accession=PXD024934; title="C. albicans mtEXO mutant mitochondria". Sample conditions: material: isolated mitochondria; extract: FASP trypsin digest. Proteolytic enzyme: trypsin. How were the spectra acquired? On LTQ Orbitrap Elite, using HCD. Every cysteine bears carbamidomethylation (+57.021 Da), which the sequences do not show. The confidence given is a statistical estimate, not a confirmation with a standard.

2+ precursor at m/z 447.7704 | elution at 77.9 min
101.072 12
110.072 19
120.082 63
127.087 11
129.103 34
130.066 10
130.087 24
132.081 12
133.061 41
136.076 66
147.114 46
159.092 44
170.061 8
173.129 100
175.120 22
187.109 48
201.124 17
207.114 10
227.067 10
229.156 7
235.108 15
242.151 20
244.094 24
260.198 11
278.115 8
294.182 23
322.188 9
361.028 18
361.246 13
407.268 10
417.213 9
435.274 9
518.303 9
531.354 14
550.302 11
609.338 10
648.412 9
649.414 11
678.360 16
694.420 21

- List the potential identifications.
    SLYGITLK | 99%

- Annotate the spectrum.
  129.103 → y1-H2O
130.087 → y1-NH3
136.076 → immonium Y
147.114 → y1
173.129 → a2
201.124 → b2
229.156 → y4-NH3(2+)
260.198 → y2
361.246 → y3
531.354 → y5
694.420 → y6